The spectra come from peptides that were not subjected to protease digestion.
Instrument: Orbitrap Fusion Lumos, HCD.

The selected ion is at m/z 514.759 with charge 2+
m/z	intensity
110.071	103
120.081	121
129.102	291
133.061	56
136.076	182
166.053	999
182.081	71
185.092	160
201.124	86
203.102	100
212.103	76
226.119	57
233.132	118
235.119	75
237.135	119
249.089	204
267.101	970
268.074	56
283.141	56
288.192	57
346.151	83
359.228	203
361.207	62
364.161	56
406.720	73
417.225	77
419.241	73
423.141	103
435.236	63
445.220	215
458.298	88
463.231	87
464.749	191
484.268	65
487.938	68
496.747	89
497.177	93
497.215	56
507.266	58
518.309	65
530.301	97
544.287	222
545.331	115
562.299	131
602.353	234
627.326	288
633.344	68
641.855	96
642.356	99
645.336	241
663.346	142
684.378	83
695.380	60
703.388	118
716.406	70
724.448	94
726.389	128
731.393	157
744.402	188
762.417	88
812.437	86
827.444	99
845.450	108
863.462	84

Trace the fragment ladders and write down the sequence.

The uncharged mass of the precursor at m/z 514.759 (2+) is 1027.503 Da.

b ladder, read from the N-terminal end, beginning with a proton (1.007):
b? 364.161: +363.154 = a stretch that the mass alone does not identify
b? 463.231: +99.070 = V
b? 562.299: +99.068 = V
b? 663.346: +101.047 = T
b? 762.417: +99.071 = V
b? 863.462: +101.045 = T
Delta mass, final b ion to full peptide (MH+ minus water): 147.04 = M(+15.99)

Result: (363.154 Da)VVTVTM(ox), incomplete where a mass is shown.

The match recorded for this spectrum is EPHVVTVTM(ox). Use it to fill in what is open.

The gap of 363.154 is EPH, calculated 363.154.
Total: 1027.501 Da calculated, 1027.503 Da from the precursor.

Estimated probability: 99%
Annotation: {"y1": 166.053, "y2": 267.101, "b6-H2O": 645.336, "b5-H2O": 544.287, "b4-H2O": 445.220, "y2-H2O": 249.089, "b7-H2O": 744.402, "b6": 663.346, "b5": 562.299, "HV internal": 237.135, "b8-H2O": 845.450, "H immonium": 110.071, "y2-CH4SO": 203.102, "b7": 762.417, "b4": 463.231, "VT internal": 201.124, "b8": 863.462, "b3-H2O": 346.151, "PH internal": 235.119, "a4": 435.236, "b3": 364.161}